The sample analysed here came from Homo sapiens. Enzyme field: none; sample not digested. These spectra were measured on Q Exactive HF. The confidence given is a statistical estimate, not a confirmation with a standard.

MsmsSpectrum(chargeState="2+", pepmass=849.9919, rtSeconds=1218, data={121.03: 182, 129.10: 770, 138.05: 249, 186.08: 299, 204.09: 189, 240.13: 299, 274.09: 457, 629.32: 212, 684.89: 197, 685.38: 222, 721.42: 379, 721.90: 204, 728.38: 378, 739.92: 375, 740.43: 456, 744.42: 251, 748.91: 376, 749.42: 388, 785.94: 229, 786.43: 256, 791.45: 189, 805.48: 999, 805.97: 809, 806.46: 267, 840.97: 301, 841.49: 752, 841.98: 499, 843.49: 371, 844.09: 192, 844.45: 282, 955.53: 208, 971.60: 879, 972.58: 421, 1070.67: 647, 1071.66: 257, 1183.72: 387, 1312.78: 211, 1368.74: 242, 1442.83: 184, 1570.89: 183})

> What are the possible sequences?
KEEELVKVREKQLA, near certain, 99%

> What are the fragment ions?
805.48 b13 2+
971.60 y8
841.49 p-NH3 2+
1070.67 y9
740.43 b12-NH3 2+
721.42 y12 2+
728.38 b6
748.91 b12 2+
739.92 b12-H2O 2+
843.49 y7
840.97 p-H2O 2+
240.13 b2-H2O
744.42 y6
785.94 y13 2+
685.38 b11 2+ isotope
629.32 b5
1312.78 y11
955.53 b8
684.89 b11 2+
1570.89 y13

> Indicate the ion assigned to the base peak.
m/z 805.48 represents b13 2+, namely the first 13 residues (KEEELVKVREKQL), charge 2+.